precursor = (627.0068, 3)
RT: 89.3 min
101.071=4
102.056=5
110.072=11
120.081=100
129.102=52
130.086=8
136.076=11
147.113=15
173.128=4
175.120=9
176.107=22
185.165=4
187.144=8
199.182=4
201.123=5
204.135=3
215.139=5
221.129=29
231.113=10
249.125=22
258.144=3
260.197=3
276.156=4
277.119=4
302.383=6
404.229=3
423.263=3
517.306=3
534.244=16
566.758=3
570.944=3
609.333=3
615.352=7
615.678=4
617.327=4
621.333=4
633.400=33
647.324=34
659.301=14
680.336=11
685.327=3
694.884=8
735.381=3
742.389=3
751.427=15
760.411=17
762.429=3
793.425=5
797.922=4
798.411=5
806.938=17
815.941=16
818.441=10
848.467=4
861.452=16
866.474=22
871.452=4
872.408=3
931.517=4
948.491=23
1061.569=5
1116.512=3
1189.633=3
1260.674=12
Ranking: {"FTELKAQLSTILEEEK": "99%"}
Modified residues: none
Elemental formula: C84H139N19O29
Error: -0.0 ppm
Source protein: Focal adhesion kinase 1 (PTK2, Q05397)
Position in protein: 669-684
Taxon: Homo sapiens
Annotated peaks:
147.113  y1
276.156  y2
534.244  y4
647.324  y5
760.411  y6
861.452  y7
948.491  y8
1061.569  y9
1189.633  y10
1260.674  y11
694.884  y12++
751.427  y13++
815.941  y14++
866.474  y15++
249.125  b2
818.441  b7
931.517  b8
129.102  y1-H2O
130.086  y1-NH3
258.144  y2-H2O
742.389  y6-H2O
806.938  y14-H2O++
231.113  b2-H2O
793.425  b14-H2O++
221.129  a2
621.333  precursor-NH3+++
173.128  int. LS-CO
187.144  int. TI-CO
201.123  int. LS
215.139  int. TI
101.071  imm(Q)
102.056  imm(E)
120.081  imm(F)

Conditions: Taxon: Homo sapiens. Sample details: material: cultured breast cancer cells. Protease for the digest: trypsin. Fragment ions were generated by HCD.